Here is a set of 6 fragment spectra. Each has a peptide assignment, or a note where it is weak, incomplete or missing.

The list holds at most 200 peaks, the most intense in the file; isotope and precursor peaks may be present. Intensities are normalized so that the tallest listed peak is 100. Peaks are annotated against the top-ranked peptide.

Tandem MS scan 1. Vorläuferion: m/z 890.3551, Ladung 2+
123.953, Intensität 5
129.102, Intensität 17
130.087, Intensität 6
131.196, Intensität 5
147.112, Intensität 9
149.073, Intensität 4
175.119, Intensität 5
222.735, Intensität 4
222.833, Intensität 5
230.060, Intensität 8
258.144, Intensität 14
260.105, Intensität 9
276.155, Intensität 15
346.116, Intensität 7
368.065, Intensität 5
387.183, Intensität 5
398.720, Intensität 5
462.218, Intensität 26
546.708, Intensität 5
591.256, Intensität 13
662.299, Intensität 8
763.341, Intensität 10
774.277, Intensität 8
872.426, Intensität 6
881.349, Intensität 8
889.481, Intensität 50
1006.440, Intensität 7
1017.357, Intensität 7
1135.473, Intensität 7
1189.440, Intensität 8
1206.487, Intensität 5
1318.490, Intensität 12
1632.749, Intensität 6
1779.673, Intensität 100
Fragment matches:
129.102  y1-H2O
130.087  y1-NH3
147.112  y1
258.144  y2-H2O
276.155  y2
387.183  y3-H2O
462.218  y4
591.256  y5
662.299  y6
763.341  y7
774.277  b7
881.349  precursor-H2O^2+
1006.440  y9
1017.357  b9
1135.473  y10
1189.440  b11
1318.490  b12
Proposed peptide: M(ox)QN(-nh3)NSAENETAEGEEK - doubtful; else M(ox)QNN(-nh3)SAENETAEGEEK - doubtful; else M(ox)Q(-nh3)NNSAENETAEGEEK - doubtful
The site of the modification is ambiguous.

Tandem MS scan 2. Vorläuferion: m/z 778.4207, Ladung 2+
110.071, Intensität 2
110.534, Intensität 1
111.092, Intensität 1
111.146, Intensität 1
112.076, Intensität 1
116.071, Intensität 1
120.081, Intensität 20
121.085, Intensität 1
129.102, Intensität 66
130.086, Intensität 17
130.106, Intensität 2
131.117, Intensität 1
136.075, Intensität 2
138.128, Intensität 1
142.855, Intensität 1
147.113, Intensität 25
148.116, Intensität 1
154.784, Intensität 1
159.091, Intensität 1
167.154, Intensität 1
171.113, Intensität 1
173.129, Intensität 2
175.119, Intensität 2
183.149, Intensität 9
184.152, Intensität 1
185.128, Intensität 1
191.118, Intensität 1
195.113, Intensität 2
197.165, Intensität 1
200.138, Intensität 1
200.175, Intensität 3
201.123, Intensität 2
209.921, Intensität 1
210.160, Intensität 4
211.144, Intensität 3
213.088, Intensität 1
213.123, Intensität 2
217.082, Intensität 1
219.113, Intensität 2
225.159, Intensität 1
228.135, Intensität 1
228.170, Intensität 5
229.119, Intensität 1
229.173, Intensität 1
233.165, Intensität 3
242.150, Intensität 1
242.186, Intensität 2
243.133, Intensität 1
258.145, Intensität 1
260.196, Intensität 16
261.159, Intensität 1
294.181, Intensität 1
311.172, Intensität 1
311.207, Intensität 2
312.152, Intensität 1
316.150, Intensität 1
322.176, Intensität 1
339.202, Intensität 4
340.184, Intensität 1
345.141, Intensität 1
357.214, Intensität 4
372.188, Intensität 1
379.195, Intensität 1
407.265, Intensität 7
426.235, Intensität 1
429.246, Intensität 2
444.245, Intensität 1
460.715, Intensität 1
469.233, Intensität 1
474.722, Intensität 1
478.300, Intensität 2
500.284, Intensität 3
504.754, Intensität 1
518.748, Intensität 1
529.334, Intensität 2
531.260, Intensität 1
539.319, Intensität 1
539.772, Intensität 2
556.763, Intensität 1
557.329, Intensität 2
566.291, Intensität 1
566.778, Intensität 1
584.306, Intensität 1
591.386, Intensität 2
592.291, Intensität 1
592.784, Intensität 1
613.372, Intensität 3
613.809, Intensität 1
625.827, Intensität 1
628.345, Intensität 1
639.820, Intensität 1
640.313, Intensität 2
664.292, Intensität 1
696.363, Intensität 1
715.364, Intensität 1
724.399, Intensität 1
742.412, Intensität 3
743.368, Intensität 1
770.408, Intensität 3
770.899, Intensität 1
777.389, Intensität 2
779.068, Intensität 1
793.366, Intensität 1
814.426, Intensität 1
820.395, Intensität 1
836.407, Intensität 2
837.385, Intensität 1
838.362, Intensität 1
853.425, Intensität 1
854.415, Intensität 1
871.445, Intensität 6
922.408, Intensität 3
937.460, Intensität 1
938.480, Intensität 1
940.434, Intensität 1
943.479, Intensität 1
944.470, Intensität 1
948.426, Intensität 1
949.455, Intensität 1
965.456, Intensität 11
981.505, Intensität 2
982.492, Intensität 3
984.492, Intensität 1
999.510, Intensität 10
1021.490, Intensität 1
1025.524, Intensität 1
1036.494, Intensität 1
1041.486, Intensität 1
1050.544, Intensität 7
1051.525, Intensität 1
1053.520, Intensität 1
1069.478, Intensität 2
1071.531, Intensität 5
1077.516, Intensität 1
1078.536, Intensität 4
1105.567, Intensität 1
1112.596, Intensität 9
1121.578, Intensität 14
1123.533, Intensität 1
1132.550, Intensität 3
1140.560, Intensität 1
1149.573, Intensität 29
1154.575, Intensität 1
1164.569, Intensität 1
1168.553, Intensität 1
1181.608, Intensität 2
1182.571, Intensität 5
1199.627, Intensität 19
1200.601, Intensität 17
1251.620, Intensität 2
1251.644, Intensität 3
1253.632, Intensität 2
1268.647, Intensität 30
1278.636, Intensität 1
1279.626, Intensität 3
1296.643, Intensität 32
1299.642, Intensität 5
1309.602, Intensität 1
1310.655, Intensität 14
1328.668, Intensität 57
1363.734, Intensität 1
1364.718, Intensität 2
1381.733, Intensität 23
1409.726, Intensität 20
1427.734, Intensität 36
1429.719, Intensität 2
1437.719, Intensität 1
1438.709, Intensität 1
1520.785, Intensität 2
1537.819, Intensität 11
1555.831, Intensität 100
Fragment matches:
120.081  immonium F
121.085  immonium F 13C
129.102  y1-H2O
130.086  y1-NH3
130.106  y1-H2O 13C
147.113  y1
148.116  y1 13C
173.129  int. SL-CO
185.128  int. IA
191.118  int. AF-CO
200.175  a2
201.123  int. SL
210.160  b2-H2O
211.144  b2-NH3
217.082  int. ES
219.113  int. AF
228.170  b2
229.119  int. VE
229.173  b2 13C
233.165  int. FL-CO
242.150  int. LQ
242.186  y2-H2O
260.196  y2
261.159  int. FL
316.150  int. VES
339.202  b3-H2O
340.184  b3-NH3
357.214  b3
407.265  y3
426.235  b4-H2O
444.245  b4
474.722  b8-NH3^2+
478.300  y4
529.334  a5
531.260  b9-NH3^2+
539.319  b5-H2O
539.772  b9^2+
557.329  b5
566.291  b10-H2O^2+
566.778  b10-NH3^2+
591.386  y5
639.820  b11-H2O^2+
640.313  b11-NH3^2+
696.363  b12-H2O^2+
724.399  y6-H2O
742.412  y6
814.426  b7
871.445  y7
937.460  a8
948.426  b8-NH3
965.456  b8
981.505  y8-H2O
982.492  y8-NH3
999.510  y8
1050.544  a9
1078.536  b9
1112.596  y9
1121.578  a10
1132.550  b10-NH3
1149.573  b10
1181.608  y10-H2O
1199.627  y10
1268.647  a11
1278.636  b11-H2O
1279.626  b11-NH3
1296.643  b11
1310.655  y11-H2O
1328.668  y11
1381.733  a12
1409.726  b12
1427.734  y12
1555.831  precursor
Proposed peptide: KVESLQEEIAFLK and a sodium ion in place of a proton (+21.982 Da), position not fixed by the fragments - fairly confident

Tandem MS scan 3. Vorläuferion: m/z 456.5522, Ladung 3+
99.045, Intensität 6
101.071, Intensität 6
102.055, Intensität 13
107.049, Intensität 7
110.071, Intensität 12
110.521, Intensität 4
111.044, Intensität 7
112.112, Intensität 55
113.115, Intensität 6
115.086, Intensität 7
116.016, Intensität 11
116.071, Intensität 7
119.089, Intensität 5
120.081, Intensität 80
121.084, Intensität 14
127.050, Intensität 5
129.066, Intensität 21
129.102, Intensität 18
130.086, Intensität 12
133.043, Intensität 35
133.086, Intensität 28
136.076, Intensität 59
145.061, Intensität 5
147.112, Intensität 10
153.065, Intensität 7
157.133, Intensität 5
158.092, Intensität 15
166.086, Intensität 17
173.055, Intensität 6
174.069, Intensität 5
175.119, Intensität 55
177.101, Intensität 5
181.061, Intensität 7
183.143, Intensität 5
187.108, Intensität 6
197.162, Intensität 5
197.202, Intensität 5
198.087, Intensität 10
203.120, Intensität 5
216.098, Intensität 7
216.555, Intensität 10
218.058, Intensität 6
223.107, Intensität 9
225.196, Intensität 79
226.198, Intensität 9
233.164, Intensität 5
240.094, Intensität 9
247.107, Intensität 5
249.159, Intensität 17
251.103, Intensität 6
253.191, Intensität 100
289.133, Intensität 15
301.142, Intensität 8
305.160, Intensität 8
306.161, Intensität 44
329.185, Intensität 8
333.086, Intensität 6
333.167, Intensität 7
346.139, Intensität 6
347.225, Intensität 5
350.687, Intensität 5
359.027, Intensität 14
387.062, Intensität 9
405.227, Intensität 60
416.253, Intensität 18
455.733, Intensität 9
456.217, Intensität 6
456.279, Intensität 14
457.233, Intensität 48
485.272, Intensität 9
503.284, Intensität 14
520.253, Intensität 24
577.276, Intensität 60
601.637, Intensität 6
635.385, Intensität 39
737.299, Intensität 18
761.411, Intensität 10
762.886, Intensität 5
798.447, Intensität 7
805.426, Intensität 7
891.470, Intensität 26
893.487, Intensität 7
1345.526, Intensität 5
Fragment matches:
101.071  immonium Q
112.112  a1
113.115  a1 13C
133.043  immonium C(cam)
136.076  immonium Y
145.061  int. GD-CO
158.092  y1-NH3
173.055  int. GD
175.119  y1
198.087  int. SQ-H2O
203.120  y3^2+
216.098  int. SQ
218.058  int. C(cam)G
223.107  int. YS-CO
225.196  a2
226.198  a2 13C
251.103  int. YS
253.191  b2
289.133  y2-NH3
306.161  y2
333.086  int. C(cam)GD
405.227  y3
416.253  b3
485.272  b4-H2O
503.284  b4
520.253  y4
577.276  y5
737.299  y6
Proposed peptide: (+26)-ILYSQC(cam)GDVMR - fairly confident

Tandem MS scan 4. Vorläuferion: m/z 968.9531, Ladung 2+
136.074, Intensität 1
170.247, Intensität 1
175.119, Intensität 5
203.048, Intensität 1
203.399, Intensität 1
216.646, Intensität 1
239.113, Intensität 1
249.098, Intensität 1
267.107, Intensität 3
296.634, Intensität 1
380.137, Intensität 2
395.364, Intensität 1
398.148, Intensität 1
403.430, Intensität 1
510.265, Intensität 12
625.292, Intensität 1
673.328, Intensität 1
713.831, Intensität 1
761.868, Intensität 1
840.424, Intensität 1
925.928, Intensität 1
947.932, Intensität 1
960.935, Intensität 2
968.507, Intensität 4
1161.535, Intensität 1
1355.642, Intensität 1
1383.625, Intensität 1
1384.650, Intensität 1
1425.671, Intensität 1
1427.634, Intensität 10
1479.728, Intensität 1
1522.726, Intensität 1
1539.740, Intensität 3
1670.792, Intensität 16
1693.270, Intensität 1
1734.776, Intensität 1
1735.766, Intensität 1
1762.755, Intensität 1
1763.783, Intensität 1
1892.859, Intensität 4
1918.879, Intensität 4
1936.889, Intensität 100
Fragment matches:
136.074  immonium Y
175.119  y1
239.113  a2
249.098  b2-H2O
267.107  b2
380.137  b3-H2O
398.148  b3
510.265  y4
673.328  y11^2+
761.868  y13-NH3^2+
1425.671  y12-NH3
1427.634  b12
1522.726  y13-NH3
1539.740  y13
1670.792  y14
1936.889  precursor
Proposed peptide: HEMPPHIYAITDTAYR + a sodium ion in place of a proton (+21.982 Da) (site open) - tentative

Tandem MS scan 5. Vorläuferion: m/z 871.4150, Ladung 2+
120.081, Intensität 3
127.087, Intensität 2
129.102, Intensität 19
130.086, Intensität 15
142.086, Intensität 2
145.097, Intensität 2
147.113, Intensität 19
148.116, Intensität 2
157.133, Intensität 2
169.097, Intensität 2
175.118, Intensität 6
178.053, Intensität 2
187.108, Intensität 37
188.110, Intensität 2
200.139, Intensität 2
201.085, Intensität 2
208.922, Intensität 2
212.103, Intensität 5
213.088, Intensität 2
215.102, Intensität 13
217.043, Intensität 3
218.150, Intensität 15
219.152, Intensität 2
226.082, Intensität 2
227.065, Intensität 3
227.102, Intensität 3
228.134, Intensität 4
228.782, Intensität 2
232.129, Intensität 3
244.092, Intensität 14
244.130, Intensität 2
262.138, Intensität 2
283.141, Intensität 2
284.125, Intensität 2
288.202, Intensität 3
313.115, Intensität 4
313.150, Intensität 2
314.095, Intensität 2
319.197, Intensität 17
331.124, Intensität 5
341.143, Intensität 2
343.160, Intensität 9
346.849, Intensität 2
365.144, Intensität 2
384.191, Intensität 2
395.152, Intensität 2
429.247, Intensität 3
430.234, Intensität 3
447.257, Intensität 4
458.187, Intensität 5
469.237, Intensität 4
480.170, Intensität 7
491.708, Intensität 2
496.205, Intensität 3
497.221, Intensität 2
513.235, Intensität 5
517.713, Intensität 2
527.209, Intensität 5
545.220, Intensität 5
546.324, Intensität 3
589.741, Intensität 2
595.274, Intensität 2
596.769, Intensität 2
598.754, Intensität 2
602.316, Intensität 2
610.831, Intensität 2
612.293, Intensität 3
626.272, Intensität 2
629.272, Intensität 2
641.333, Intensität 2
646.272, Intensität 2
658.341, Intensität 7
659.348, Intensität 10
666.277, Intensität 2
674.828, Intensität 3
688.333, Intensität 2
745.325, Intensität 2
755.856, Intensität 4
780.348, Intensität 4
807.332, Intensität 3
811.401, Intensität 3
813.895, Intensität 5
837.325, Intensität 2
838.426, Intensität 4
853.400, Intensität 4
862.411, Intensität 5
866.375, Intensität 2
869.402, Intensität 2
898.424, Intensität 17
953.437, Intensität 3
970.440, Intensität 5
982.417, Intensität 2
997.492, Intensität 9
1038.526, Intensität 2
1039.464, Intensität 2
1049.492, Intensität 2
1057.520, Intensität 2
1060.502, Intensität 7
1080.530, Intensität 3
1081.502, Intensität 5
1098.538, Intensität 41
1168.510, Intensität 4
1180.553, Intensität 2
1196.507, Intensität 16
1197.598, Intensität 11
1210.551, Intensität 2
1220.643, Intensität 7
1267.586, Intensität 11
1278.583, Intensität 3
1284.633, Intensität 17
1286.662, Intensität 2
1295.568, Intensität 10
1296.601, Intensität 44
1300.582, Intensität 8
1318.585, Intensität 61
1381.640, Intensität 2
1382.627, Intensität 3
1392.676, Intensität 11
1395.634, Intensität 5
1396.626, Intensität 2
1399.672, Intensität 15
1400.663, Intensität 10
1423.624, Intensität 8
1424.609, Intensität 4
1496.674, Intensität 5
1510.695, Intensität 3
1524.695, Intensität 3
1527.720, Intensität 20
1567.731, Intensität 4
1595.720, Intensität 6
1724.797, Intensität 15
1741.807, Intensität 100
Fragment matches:
129.102  y1-H2O
130.086  y1-NH3
147.113  y1
148.116  y1 13C
187.108  a2
188.110  a2 13C
200.139  y2-H2O
215.102  b2
218.150  y2
219.152  y2 13C
228.134  int. VQ
244.092  int. QD
313.115  int. QDS-H2O
319.197  y3
331.124  int. QDS
343.160  b3
365.144  int. NE(na)V
429.247  y4-H2O
430.234  y4-NH3
447.257  y4
458.187  b4
527.209  b5-H2O
545.220  b5
546.324  y5
626.272  b6-H2O
745.325  b7
755.856  y14-NH3^2+
811.401  y7
813.895  y15^2+
862.411  precursor-H2O^2+
898.424  y8
997.492  y9
1080.530  y10-H2O
1081.502  y10-NH3
1098.538  y10
1168.510  a11
1196.507  b11
1197.598  y11
1284.633  y12
1295.568  b12
1381.640  y13-H2O
1382.627  y13-NH3
1395.634  a13
1396.626  a13 13C
1399.672  y13
1423.624  b13
1496.674  a14
1510.695  y14-NH3
1524.695  b14
1527.720  y14
1595.720  b15
Proposed peptide: DVQDSVTVSNEVQTAK plus a sodium ion in place of a proton (+21.982 Da), site not determined - fairly confident

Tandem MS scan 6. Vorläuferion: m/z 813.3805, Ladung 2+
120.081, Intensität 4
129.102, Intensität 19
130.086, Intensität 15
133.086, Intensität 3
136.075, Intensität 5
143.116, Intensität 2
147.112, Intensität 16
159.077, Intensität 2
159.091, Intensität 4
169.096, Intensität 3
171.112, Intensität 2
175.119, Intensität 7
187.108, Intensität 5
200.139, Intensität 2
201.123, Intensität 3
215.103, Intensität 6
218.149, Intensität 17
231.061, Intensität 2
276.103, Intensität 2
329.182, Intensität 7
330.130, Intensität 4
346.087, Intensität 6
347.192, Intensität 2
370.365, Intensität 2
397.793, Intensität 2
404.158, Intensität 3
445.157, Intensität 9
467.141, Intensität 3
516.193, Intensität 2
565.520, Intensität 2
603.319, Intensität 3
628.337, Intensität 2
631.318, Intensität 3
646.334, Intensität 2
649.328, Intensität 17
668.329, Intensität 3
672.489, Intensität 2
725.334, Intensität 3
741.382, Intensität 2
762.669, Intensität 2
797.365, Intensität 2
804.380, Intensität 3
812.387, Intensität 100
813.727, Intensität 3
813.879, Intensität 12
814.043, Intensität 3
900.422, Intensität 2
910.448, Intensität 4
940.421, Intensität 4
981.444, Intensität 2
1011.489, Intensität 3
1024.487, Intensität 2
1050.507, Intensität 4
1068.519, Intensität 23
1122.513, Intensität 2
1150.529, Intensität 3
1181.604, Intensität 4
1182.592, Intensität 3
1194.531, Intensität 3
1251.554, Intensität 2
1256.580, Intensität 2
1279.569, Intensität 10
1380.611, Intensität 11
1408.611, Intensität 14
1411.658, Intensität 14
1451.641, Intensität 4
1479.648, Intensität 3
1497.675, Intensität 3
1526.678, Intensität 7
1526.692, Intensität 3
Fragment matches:
129.102  y1-H2O
130.086  y1-NH3
143.116  int. LG-CO
147.112  y1
159.077  int. GT
171.112  int. LG
187.108  a2
200.139  y2-H2O
201.123  y2-NH3
215.103  b2
218.149  y2
231.061  int. DD
329.182  y3-H2O
330.130  b3
346.087  int. DDD
347.192  y3
445.157  b4
797.365  y7
804.380  precursor-H2O^2+
910.448  y8
1011.489  y9
1050.507  y10-H2O
1068.519  y10
1150.529  b11
1181.604  y11
1279.569  b12
1380.611  a13
1408.611  b13
1411.658  y13
1479.648  b14
1526.678  y14
Proposed peptide: VDDDLGTIEGLEEAK with a sodium ion in place of a proton (+21.982 Da); the site is not settled - fairly confident

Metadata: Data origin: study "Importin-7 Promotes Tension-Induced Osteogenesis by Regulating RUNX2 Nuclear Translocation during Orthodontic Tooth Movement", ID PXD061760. Derived from Rattus norvegicus. Cleavage enzyme: trypsin. Instrument for these spectra: Q Exactive. The software merged each recognised isotope cluster into one peak at charge 1.